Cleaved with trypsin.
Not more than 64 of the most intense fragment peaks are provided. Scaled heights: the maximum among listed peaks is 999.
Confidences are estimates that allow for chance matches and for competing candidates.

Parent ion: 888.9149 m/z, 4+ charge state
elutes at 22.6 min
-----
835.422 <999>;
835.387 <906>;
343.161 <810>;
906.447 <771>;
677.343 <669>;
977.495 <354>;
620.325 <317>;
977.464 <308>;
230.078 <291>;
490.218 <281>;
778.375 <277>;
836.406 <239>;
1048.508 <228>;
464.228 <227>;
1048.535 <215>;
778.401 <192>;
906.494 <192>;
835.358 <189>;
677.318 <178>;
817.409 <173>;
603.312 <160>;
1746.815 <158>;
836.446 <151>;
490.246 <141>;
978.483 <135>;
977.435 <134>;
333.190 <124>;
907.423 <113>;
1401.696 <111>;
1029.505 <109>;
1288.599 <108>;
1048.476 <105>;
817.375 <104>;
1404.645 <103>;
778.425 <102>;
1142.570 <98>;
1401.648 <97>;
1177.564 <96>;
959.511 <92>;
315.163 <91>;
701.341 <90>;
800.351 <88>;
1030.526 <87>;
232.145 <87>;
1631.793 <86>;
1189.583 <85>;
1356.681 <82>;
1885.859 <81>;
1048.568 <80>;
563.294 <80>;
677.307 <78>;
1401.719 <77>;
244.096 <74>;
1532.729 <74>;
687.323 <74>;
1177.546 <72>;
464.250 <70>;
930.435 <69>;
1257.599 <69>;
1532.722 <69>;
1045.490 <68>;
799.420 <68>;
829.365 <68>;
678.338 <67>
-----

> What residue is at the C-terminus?
R, that is, arginine.

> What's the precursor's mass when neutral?
Applying (m/z − 1.00728) × 4 yields 3551.630 Da.

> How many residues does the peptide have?
Residue count: 34.

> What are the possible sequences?
NDLFLSEVFHQAMVDVNEEGTEAAAGTGGVMTGR 99%

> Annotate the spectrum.
y2	232.145
y3	333.190
y4	464.228
y5	563.294
y6	620.325
y7	677.343
y8	778.375
y9	835.422
y10	906.447
y11	977.495
y12	1048.508
y13	1177.564
b2	230.078
b3	343.161
b5	603.312
b12	1401.696
b12++	701.341
b13	1532.722
b14	1631.793
b15	1746.815
b23++	1288.599
y9-H2O	817.409
y12-H2O	1030.526
a3	315.163